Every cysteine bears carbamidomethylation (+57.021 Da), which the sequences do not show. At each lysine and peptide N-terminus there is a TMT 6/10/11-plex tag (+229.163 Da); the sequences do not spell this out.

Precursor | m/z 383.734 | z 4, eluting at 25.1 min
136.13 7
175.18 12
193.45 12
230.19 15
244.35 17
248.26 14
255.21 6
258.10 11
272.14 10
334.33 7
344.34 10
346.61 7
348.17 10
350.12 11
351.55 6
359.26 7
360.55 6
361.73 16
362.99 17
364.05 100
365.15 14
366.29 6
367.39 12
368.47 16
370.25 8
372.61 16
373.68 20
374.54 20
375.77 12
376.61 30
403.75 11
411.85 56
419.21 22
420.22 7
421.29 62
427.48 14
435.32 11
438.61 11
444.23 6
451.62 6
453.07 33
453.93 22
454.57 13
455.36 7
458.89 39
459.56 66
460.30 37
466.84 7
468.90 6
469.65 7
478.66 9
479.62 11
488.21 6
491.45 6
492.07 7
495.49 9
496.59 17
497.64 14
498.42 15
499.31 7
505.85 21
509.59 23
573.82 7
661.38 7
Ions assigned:
y1 +R	175.18
y2 +P	272.14
y4++ +PK	364.05
y6++ +YQ	509.59
y7++ +E	573.82
b4++	403.75
b6+++ +PK	421.29
y2-NH3	255.21
b3-NH3	661.38
Imm-Y	136.13
Rank 1: REYQPKPR (very high)
Mods: only the fixed ones; Molecular formula: C63[13C]8H116N18[15N]2O17; Theoretical neutral mass: 1530.9036 Da; Explained intensity: 23%; Cleavages seen: 5 of 7; Protein: Endophilin-A1 (Sh3gl2, Q62420); Residues: 253-260; Precursor neutral mass: 1530.907 Da

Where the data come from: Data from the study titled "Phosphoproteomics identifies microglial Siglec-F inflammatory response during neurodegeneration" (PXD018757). The sample comes from Mus musculus. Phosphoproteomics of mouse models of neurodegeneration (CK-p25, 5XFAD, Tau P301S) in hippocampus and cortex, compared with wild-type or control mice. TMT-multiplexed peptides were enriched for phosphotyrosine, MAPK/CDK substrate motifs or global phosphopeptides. Recorded for this sample: method: TMT labelled, phosphopeptide enrichment, LC-MS/MS. Peptides were produced with trypsin as the protease. Fragmentation was carried out by CID. Fragment masses are of low resolution, good to about 0.5 m/z.